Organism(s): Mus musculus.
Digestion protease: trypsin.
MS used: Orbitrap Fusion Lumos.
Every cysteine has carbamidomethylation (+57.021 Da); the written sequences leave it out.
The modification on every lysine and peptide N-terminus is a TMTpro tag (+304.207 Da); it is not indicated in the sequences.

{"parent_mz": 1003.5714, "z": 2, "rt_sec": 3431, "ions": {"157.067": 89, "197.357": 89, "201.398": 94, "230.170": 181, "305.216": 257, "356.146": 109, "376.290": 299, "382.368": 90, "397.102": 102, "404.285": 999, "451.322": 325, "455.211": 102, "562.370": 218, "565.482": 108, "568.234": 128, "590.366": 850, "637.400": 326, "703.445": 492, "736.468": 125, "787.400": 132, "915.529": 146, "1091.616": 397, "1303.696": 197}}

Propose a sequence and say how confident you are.
VWIPDPEEVWK 0.99

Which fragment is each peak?
404.285 [b1] | 590.366 [b2] | 703.445 [b3] | 1091.616 [y6] | 637.400 [y2] | 451.322 [y1] | 376.290 [a1] | 305.216 [intact tag] | 562.370 [a2] | 1303.696 [y8] | 915.529 [b5] | 736.468 [y3] | 356.146 [internal PEE]

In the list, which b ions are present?
b1, b2, b3 and b5.